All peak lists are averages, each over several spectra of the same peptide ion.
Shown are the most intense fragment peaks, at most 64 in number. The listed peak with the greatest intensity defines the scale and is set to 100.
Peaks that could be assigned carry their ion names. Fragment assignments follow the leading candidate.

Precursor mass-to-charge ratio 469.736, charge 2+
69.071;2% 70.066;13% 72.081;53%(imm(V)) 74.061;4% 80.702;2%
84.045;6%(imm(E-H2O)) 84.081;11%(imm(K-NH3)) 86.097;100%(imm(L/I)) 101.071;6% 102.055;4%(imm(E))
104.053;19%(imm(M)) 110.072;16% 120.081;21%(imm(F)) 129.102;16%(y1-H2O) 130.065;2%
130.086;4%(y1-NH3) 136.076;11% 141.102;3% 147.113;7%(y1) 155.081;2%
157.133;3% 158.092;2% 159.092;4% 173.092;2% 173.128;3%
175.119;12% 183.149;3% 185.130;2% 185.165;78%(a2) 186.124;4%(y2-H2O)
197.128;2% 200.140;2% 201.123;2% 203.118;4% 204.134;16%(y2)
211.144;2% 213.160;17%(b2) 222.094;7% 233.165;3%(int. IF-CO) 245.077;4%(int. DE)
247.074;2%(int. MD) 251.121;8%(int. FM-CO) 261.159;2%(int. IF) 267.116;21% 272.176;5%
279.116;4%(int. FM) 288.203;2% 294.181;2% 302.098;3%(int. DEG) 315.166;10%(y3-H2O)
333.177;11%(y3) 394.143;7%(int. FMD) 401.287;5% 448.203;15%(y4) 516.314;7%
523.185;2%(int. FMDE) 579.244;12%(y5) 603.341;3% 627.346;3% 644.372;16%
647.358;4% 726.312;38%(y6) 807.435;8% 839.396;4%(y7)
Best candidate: VIFMDEGK
Conf.: 0.99
PTMs: none; Theoretical neutral mass: 937.4579 Da; Protein: Glutamate/aspartate import ATP-binding protein GltL (gltL, P0AAG3); Location: 206-213; Taxon: Escherichia coli; Residues the ladder does not order: none

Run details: The specimen is from Escherichia coli. Fragmentation used: HCD.